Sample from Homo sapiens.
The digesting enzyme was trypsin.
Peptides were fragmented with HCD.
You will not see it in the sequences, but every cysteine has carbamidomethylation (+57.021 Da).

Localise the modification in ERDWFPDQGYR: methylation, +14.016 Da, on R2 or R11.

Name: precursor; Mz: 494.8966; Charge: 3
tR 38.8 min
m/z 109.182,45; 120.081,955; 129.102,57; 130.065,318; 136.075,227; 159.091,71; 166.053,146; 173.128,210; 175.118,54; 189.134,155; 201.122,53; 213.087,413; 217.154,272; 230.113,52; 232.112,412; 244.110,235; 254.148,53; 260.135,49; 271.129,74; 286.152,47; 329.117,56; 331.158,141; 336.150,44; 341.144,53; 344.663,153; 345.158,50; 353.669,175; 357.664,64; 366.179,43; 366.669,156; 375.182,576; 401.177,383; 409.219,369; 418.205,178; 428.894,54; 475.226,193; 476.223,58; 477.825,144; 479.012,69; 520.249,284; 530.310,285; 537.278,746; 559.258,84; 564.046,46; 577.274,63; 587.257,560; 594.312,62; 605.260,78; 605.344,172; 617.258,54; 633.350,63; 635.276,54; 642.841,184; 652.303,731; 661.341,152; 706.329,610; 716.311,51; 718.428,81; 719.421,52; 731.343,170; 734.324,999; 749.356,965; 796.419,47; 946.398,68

The site is R11, that is, ERDWFPDQGYR(me). Putting the modification on R11 matches y4 at 537.278, b5 at 734.324 and y6 at 749.356; putting it on R2 does not.

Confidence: 99%
Marked peaks: 189.13 = y1, 409.22 = y3, 537.28 = y4, 652.30 = y5, 749.36 = y6, 375.18 = y6++, 286.15 = b2, 401.18 = b3, 587.26 = b4, 734.32 = b5, 946.40 = b7, 520.25 = y4-NH3, 635.28 = y5-NH3, 731.34 = y6-H2O, 366.18 = y6-H2O++, 366.67 = y6-NH3++, 716.31 = b5-H2O, 559.26 = a4, 706.33 = a5, 213.09 = internal PD, 341.14 = internal PDQ, 120.08 = Imm-F, 136.08 = Imm-Y, 159.09 = Imm-W